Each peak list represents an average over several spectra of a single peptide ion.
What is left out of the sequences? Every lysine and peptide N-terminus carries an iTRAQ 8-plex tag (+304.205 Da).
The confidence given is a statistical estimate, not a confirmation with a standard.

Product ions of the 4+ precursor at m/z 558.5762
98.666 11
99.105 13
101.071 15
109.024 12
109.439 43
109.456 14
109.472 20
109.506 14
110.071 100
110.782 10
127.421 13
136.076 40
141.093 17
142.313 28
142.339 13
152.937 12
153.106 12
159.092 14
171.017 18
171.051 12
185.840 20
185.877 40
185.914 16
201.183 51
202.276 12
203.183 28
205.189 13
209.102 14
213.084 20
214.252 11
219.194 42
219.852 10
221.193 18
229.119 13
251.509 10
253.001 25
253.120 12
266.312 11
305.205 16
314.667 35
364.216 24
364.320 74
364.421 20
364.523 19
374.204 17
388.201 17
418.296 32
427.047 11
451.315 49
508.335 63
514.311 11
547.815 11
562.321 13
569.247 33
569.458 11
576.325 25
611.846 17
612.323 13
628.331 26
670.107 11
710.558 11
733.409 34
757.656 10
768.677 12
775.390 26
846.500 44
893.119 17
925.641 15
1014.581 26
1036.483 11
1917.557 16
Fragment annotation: y1 +K (451.315), y2 +G (508.335), b1 +I (418.296), b3 +WE (733.409), b4 +L (846.500), b6 +PA (1014.581), b7^2+ +H (576.325), b8^2+ +A (611.846), imm(H) (110.071), imm(W) (159.092)
Assignment: IWELPAHAMTGLVGK, 99%
Modified residues: only the fixed ones; Calculated monoisotopic mass: 2230.2758 Da; Intensity explained: 26%; Backbone bonds with an ion: 8 of 14; Order not fixed by the main ion series: W2-E3, P5-A6, M9-V13

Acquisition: Organism(s): Arabidopsis thaliana. Note that fragmentation was by HCD.